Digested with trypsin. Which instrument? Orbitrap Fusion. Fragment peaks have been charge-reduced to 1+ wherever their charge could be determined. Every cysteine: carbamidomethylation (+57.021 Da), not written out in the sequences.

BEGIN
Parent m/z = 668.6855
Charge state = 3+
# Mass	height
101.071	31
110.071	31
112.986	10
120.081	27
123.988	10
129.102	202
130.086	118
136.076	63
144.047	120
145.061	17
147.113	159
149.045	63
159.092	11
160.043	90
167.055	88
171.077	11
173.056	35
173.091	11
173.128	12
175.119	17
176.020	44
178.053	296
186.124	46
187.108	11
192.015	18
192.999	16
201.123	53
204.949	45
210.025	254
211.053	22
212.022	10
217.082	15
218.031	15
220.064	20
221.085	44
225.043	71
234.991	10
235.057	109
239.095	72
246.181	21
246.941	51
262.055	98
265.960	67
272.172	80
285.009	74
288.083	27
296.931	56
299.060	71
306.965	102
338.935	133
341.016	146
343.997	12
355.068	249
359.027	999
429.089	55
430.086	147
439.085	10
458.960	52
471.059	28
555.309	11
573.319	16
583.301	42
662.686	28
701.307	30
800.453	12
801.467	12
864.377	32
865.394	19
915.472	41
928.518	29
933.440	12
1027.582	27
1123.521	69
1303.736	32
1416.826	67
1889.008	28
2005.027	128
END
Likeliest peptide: DGDDGKLYIVQARPETVK - good, 90%
Mods: none
Mass error: +1.1 ppm
Matched intensity: 18%
Cleavages seen: 13 of 17
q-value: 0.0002
Precursor neutral mass: 2003.035 Da
Order taken from the database: G5-K6, A12-R13, P14-T16
Labelled peaks: Q immonium at 101.071, y1-H2O at 129.102, y1-NH3 at 130.086, Y immonium at 136.076, a2 at 145.061, y1 at 147.113, b2 at 173.056, y2 at 246.181, b3 at 288.083, y5-H2O at 555.309, y5 at 573.319, parent-H2O^3 at 662.686, b7 at 701.307, y7 at 800.453, y14^2 at 801.467, b8 at 864.377, y8 at 928.518, y9 at 1027.582, y11 at 1303.736, y12 at 1416.826, y17 at 1889.008